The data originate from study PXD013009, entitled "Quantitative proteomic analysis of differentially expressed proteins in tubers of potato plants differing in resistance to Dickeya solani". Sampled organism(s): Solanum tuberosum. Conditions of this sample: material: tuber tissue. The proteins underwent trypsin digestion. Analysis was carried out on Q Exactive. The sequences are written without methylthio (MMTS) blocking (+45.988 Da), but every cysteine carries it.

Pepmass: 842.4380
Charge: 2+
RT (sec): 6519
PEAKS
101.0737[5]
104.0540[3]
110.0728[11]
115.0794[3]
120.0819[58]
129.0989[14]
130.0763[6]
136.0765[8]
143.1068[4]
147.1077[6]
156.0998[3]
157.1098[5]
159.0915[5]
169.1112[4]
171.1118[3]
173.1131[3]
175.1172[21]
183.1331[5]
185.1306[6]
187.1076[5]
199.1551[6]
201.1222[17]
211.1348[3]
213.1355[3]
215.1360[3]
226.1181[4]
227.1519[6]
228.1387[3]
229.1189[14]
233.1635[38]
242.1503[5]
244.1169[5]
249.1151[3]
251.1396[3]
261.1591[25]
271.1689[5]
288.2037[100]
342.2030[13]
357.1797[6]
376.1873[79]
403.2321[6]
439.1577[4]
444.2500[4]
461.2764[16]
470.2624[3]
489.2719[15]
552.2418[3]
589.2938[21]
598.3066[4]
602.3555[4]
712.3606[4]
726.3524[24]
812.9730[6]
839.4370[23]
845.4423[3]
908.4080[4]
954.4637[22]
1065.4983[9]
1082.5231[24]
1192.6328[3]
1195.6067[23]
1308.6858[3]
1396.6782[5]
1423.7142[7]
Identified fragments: 175.1172 = y1 +R, 288.2037 = y2 +I, 403.2321 = y3 +D, 589.2938 = y5 +GE, 726.3524 = y6 +H, 839.4370 = y7 +L, 954.4637 = y8 +D, 1082.5231 = y9 +Q, 1195.6067 = y10 +L, 598.3066 = y10²⁺, 1308.6858 = y11 +I, 1423.7142 = y12 +D, 712.3606 = y12²⁺, 261.1591 = b2 +FL, 376.1873 = b3 +D, 489.2719 = b4 +I, 602.3555 = b5 +L, 845.4423 = b7 +QD, 1396.6782 = b12, 157.1098 = y1-H2O, 1065.4983 = y9-NH3, 233.1635 = a2, 461.2764 = a4, 201.1222 = LD-CO internal, 229.1189 = LD internal, 242.1503 = LQ internal, 342.2030 = LDI internal, 357.1797 = LQD internal, 439.1577 = HGED internal, 470.2624 = DILQ internal, 110.0728 = imm(H), 120.0819 = imm(F)
Top hit: FLDILQDLHGEDIR (confidence 99%)
Molecular formula: C75H118N20O24 | Monoisotopic mass: 1682.8628 Da | Explained intensity: 81% | Bond coverage: 11 of 13 | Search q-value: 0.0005 | Neutral mass: 1682.861 Da | Residues whose order the peaks leave open: F1-L2, G10-E11